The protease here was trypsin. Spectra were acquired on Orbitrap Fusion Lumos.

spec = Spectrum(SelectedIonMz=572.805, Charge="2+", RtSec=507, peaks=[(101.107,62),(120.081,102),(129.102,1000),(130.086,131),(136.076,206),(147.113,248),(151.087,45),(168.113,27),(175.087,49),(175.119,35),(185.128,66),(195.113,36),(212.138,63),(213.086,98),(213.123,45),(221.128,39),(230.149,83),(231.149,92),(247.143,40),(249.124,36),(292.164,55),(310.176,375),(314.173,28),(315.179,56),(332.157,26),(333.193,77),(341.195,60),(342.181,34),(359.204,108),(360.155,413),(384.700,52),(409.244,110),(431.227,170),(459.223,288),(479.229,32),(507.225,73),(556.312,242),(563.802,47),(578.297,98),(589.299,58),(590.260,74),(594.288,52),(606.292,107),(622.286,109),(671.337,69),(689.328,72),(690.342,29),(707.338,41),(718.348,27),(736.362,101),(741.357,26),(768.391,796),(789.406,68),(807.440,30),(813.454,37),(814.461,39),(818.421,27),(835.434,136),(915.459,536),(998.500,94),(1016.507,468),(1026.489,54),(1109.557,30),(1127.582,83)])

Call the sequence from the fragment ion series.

Neutral mass 1143.595 Da (precursor m/z 572.805, 2+).

y ions read from the C-terminal end; the starting point is water plus a proton (19.018):
y1 147.113: +128.095 = K
y2 310.176: +163.063 = Y
y3 409.244: +99.068 = V
y4 556.312: +147.068 = F
y5 671.337: +115.025 = D
y6 768.391: +97.054 = P
y7 915.459: +147.068 = F
y8 1016.507: +101.048 = T
Taking the last y ion from MH+ leaves 128.10 = K

b series, N-terminal residue first, counted from a proton (1.007):
b2 230.149: +229.142 = a gap consistent with K + T
b? 589.299: +359.150 = residues not identified by this step
b? 736.362: +147.063 = F
b? 835.434: +99.072 = V
b? 998.500: +163.066 = Y
Last b ion to whole peptide (MH+, less water): 128.09 = K

Record: peptide KTFPDFVYK, matched; mass 1143.596 Da, calculated.

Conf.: 99%
Peak identities: 129.102 y1-H2O, 768.391 y6, 915.459 y7, 1016.507 y8, 360.155 internal-FPD, 310.176 y2, 459.223 internal-PDFV, 147.113 y1, 556.312 y4, 136.076 imm Y, 835.434 b7, 130.086 y1-NH3, 409.244 y3, 622.286 internal-PDFVY, 359.204 b3-H2O, 120.081 imm F, 736.362 b6, 213.086 internal-PD, 998.500 b8, 230.149 b2, 507.225 internal-FPDF, 671.337 y5, 212.138 b2-H2O, 101.107 a1, 589.299 b5, 292.164 y2-H2O, 384.700 y6++, 563.802 precursor-H2O++, 213.123 b2-NH3, 247.143 internal-FV, 221.128 internal-TF-CO, 249.124 internal-TF, 807.440 a7, 718.348 b6-H2O